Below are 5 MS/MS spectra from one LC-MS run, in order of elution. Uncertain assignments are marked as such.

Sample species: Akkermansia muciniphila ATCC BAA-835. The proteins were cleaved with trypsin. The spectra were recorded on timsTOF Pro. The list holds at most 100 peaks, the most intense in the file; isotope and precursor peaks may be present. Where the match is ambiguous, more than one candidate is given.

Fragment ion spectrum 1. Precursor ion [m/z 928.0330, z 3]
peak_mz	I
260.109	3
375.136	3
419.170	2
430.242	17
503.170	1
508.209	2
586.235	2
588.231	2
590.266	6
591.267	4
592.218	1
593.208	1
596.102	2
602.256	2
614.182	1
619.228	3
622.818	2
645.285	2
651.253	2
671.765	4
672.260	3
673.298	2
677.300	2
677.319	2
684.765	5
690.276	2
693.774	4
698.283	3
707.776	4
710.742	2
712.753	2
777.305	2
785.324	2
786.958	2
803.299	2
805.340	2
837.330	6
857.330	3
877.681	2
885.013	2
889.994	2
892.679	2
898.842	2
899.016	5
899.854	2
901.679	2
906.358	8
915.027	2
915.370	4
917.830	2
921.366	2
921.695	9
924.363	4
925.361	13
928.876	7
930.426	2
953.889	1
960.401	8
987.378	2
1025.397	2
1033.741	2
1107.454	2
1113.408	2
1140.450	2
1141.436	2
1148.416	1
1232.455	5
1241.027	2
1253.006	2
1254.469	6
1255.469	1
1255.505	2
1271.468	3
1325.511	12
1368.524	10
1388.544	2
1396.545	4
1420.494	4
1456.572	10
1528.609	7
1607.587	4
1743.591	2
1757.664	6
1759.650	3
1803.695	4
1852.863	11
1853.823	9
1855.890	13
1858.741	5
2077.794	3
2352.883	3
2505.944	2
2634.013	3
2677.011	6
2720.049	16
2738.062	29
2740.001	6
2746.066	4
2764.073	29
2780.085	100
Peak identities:
m/z 430.242: y4
m/z 590.266: y5 +C(+57.02)
m/z 677.300: y6 +S
m/z 837.330: y7 +C(+57.02)
m/z 419.170: y7²⁺
m/z 924.363: y8 +S
m/z 1025.397: y9 +T
m/z 1140.450: y10 +D
m/z 1254.469: y11 +N
m/z 1325.511: y12 +A
m/z 1396.545: y13 +A
m/z 260.109: b2 +MQ
m/z 375.136: b3 +D
m/z 960.401: b8
m/z 1113.408: b9 +E(+23.96)
m/z 1528.609: b14
m/z 1757.664: b16 +ND
m/z 1858.741: b17 +T
m/z 2352.883: b21
m/z 906.358: y8-H2O
m/z 619.228: y11-NH3²⁺
m/z 690.276: y13-NH3²⁺
m/z 2505.944: y23-NH3
m/z 1253.006: y23-H2O²⁺
m/z 2634.013: y24-NH3
m/z 1368.524: b12-H2O
m/z 591.267: y5 M+1
m/z 1255.469: y11 M+1
Possible peptides: {"MQDNQTELETTAAANDTSC(+57.02)SC(+57.02)PSAR with an aluminium ion in place of three protons (+23.958 Da); the site is not settled": "90%"}
Neutral mass: 2781.077 Da

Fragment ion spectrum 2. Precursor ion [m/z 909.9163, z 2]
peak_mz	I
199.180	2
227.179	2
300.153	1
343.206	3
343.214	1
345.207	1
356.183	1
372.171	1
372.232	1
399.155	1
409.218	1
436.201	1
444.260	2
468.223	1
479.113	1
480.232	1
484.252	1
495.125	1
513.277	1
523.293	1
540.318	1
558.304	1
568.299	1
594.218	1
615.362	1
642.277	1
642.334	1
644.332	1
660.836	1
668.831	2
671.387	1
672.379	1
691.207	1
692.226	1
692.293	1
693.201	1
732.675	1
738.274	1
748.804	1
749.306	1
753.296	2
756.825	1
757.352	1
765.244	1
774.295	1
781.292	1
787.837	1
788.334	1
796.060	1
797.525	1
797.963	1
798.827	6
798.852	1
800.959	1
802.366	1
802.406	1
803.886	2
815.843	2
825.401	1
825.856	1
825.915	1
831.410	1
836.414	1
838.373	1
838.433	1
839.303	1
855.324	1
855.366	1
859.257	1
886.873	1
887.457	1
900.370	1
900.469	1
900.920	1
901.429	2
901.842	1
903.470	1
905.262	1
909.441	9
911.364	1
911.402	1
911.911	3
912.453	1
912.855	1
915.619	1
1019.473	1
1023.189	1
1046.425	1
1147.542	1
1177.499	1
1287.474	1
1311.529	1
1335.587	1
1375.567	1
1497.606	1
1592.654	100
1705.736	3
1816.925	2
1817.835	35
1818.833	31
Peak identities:
m/z 343.206: y3 +PAR
m/z 444.260: y4 +T
m/z 558.304: y5 +N
m/z 671.387: y6 +L
m/z 831.410: y7 +C(+57.02)
m/z 1177.499: y10 +C(+57.02)DA
m/z 1335.587: y12 +GT
m/z 1592.654: y14 +PC(+57.02)
m/z 1705.736: y15 +I
m/z 227.179: b2 +II
m/z 484.252: b4 +PC(+57.02)
m/z 642.334: b6 +GT
m/z 802.366: b7 +C(+57.02)
m/z 1375.567: b12
m/z 787.837: y14-H2O²⁺
m/z 788.334: y14-NH3²⁺
m/z 199.180: a2
m/z 900.920: p-H2O²⁺
m/z 1818.833: p
m/z 901.429: p-H2O²⁺ M+1
Possible peptides: {"IIPC(+57.02)GTC(+57.02)DAC(+57.02)LNTPAR": "45%"}
Neutral mass: 1817.818 Da

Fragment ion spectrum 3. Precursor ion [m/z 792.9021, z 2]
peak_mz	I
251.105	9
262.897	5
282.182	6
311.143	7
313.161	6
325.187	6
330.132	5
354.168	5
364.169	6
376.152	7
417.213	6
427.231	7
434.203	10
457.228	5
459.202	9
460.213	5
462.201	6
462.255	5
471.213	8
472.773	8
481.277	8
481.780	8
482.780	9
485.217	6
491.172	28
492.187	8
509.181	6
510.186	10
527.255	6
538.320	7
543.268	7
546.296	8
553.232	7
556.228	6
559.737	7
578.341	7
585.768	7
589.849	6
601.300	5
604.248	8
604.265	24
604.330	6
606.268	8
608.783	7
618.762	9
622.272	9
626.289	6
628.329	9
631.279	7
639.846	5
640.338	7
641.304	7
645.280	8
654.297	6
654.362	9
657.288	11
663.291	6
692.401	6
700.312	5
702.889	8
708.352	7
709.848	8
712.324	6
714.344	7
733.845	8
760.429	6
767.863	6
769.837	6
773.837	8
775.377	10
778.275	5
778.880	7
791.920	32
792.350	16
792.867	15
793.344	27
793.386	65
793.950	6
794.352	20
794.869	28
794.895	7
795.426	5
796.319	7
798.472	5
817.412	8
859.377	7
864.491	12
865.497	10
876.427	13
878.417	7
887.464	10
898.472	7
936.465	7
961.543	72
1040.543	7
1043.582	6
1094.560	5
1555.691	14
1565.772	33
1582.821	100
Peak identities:
m/z 654.362: y6
m/z 864.491: y8 +PI
m/z 961.543: y9 +P
m/z 481.277: y9²⁺
m/z 509.181: b4
m/z 622.272: b5 +L
m/z 491.172: b4-H2O
m/z 604.265: b5-H2O
m/z 709.848: b13-H2O²⁺
m/z 251.105: a2
m/z 481.780: y9²⁺ M+1
m/z 510.186: b4 M+1
m/z 865.497: y8 M+1
Possible peptides: {"DYETLPPIVVDHGK picked at isotope +2": "50%"}
Neutral mass: 1583.790 Da (M+2 peak)

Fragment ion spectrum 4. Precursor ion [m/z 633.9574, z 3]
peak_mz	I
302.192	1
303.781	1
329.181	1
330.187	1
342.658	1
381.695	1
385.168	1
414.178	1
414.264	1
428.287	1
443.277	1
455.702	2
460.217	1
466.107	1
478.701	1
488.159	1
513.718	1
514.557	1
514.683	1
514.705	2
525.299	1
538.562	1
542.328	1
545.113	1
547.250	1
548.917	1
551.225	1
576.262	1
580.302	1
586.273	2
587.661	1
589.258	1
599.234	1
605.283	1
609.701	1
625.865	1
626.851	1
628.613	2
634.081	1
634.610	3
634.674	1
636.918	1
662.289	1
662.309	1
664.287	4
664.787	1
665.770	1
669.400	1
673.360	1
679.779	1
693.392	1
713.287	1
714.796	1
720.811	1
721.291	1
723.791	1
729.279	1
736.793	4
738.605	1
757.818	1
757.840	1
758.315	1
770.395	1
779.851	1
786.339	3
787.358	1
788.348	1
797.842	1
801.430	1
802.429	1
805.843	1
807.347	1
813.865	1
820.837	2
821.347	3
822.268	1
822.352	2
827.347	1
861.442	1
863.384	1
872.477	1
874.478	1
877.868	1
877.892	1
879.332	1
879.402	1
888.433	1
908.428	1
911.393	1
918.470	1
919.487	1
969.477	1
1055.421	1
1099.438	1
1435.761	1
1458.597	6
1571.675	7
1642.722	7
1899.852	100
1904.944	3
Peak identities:
m/z 428.287: y4
m/z 542.328: y5 +N
m/z 673.360: y6 +M
m/z 801.430: y8 +AG
m/z 872.477: y9 +A
m/z 664.287: y14²⁺
m/z 1458.597: y15 +M
m/z 1571.675: y16 +I
m/z 786.339: y16²⁺
m/z 1642.722: y17 +A
m/z 329.181: b4
m/z 1099.438: b12
m/z 525.299: y5-NH3
m/z 720.811: y15-H2O²⁺
m/z 721.291: y15-NH3²⁺
m/z 1899.852: p
m/z 664.787: y14²⁺ M+1
m/z 802.429: y8 M+1
Possible peptides: {"SGIAIMTSGGDAAGMNPAIK and a calcium ion in place of two protons (+37.947 Da), position not fixed by the fragments": "40%"}
Neutral mass: 1898.850 Da

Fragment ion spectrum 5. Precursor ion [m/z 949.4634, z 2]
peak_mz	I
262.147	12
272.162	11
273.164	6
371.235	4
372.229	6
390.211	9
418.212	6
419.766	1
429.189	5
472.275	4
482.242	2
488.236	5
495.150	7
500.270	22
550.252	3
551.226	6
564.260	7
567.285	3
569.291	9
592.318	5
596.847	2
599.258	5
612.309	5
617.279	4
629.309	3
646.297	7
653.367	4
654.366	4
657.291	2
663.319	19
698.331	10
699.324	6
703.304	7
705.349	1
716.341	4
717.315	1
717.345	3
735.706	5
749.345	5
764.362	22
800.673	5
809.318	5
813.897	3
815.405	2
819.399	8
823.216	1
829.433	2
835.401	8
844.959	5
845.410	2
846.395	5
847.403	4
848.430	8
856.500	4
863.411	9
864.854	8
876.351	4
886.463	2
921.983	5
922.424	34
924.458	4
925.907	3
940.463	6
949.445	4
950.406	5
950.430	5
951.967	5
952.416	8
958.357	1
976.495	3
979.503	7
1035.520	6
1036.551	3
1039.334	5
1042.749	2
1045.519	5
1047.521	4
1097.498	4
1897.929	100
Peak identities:
m/z 262.147: y2 +SR
m/z 390.211: y4 +GA
m/z 663.319: y6 +LC(+57.02)
m/z 764.362: y7 +T
m/z 835.401: y8 +A
m/z 922.424: y9 +S
m/z 1035.520: y10 +L
m/z 813.897: y15²⁺
m/z 272.162: b3 +SIA
m/z 371.235: b4 +V
m/z 500.270: b5 +E
m/z 629.309: b6 +E
m/z 716.341: b7 +S
m/z 863.411: b8 +F
m/z 976.495: b9 +L
m/z 646.297: y6-NH3
m/z 698.331: b7-H2O
m/z 845.410: b8-H2O
m/z 1045.519: b10-H2O
m/z 472.275: a5
m/z 940.463: p-H2O²⁺
m/z 1897.929: p
m/z 717.345: b7 M+1
Possible peptides: {"SIAVEESFLSATLC(+57.02)GASR": "99%"}
PTMs: carbamidomethylation on C14
Precursor mass error: -6.8 ppm
Neutral mass: 1896.912 Da